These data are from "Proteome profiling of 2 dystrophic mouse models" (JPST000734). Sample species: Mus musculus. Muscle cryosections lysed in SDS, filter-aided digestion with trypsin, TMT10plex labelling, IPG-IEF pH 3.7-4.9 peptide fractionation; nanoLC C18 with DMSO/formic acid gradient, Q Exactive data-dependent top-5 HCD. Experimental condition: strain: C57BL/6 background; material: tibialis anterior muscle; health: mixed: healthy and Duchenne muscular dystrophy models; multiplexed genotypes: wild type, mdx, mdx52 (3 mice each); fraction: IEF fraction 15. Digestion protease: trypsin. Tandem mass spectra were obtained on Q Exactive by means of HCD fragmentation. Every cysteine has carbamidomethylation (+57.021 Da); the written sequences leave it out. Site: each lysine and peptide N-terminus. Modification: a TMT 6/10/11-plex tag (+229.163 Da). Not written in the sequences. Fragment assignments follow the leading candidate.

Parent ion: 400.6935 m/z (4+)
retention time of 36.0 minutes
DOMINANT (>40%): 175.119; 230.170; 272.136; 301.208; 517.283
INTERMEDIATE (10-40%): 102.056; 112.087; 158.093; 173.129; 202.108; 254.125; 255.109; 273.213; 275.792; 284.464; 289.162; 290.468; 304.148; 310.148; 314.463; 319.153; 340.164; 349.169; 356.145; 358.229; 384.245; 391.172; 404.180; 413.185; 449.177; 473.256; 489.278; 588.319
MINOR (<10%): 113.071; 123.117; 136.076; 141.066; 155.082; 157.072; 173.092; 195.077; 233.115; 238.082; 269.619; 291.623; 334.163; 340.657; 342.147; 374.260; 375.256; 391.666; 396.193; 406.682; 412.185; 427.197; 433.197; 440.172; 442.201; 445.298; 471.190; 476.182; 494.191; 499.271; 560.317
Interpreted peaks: y1 (175.119), y2 (289.162), y4 (489.278), y5 (560.317), y7 2+ (406.682), y8 2+ (442.201), b1 (301.208), b3 (517.283), b4 (588.319), y1-NH3 (158.093), y2-NH3 (272.136), y8-H2O 2+ (433.197), b2-H2O (384.245), b3-H2O (499.271), a1 (273.213), a2 (374.260), precursor-H2O 4+ (396.193), immonium E (102.056), immonium R-NH3 (112.087), cleaved tag (230.170)
Peptide call: ATDAEADVASLNR plus a calcium ion in place of two protons (+37.947 Da), site not determined (confidence 90%)
Observed mass: 1598.745 Da